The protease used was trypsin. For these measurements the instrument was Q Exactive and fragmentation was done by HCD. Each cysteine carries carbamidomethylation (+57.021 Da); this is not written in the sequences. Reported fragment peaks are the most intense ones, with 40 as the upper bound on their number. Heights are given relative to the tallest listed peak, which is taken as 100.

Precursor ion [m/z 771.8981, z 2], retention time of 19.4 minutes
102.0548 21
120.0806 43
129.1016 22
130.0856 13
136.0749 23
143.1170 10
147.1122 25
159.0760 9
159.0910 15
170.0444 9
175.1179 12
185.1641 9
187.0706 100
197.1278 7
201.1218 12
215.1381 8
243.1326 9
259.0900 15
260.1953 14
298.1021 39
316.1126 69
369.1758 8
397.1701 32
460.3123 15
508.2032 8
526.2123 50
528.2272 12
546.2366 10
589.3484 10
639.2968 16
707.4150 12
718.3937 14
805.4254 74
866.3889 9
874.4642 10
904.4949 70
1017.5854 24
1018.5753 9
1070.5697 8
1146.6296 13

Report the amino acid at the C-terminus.
K, lysine.

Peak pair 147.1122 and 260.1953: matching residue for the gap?
The match is leucine or isoleucine (L/I): gap 113.0831, residue mass 113.0841.

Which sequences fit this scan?
(-17.03)-QVGEEIVSEESLIK
ID confidence: 0.99

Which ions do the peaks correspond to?
147.1122  y1
260.1953  y2
460.3123  y4
589.3484  y5
718.3937  y6
805.4254  y7
904.4949  y8
1017.5854  y9
1146.6296  y10
397.1701  b4
526.2123  b5
639.2968  b6
129.1016  y1-H2O
130.0856  y1-NH3
508.2032  b5-H2O
369.1758  a4
159.0760  internal GE-CO
187.0706  internal GE
201.1218  internal SL
215.1381  internal EI-CO
243.1326  internal EI
259.0900  internal EE
298.1021  internal GEE-H2O
316.1126  internal GEE
102.0548  E immonium

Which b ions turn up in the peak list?
b4, b5 and b6.